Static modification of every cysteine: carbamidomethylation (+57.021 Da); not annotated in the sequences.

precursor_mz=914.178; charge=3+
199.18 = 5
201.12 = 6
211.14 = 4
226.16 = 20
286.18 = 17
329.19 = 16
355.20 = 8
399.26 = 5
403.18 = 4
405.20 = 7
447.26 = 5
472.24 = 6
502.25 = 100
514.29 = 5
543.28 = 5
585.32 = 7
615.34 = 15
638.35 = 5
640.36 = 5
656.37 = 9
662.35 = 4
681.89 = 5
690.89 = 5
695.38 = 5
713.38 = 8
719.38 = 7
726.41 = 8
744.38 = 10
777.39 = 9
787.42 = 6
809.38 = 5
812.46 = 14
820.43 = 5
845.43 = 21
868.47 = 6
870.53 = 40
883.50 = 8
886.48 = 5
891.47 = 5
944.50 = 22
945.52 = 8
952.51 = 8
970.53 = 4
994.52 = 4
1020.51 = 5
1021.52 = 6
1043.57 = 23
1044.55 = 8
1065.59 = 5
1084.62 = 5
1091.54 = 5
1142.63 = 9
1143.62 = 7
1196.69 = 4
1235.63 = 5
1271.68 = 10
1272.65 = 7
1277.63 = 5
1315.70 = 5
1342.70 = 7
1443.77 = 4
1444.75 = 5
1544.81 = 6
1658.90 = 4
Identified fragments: y3 = 405.20, y4 = 502.25, y5 = 615.34, y6 = 744.38, y7 = 845.43, y8 = 944.50, y9 = 1043.57, y10 = 1142.63, y11 = 1271.68, y12 = 1342.70, y13 = 1443.77, y14 = 1544.81, b3 = 286.18, b4 = 399.26, b5 = 514.29, b6 = 585.32, b7 = 656.37, b8 = 713.38, b9 = 812.46, b10 = 883.50, b11 = 970.53, b13 = 1196.69, y15-18^2 = 820.43, b7-18 = 638.35, b8-18 = 695.38, b11-18 = 952.51, b12-18 = 1065.59, internal SL = 201.12, internal IP = 211.14, internal PK = 226.16, internal PKE = 355.20, internal TTAE = 403.18
Leading candidate: TALLDAAGVASLLTTAEVVVTEIPKEE
Confidence: 0.99
Molecular formula: C121H206N28O43
Backbone bonds with an ion: 21 of 26
Source protein: 60 kDa heat shock protein, mitochondrial (HSPD1, P10809)
Protein positions: 527-553
Protein's organism: Homo sapiens
Cleavage: one end was not made by the enzyme
Order not fixed by the main ion series: T1-L3, K25-E27

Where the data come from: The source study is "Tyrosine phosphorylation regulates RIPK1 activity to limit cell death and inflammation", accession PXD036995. The sample is from Homo sapiens. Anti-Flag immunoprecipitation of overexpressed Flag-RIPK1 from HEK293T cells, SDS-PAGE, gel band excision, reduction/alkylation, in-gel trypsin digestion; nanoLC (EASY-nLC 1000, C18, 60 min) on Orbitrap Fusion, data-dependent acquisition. Proteins were cut into peptides with trypsin. Run on Orbitrap Fusion, fragmented with HCD.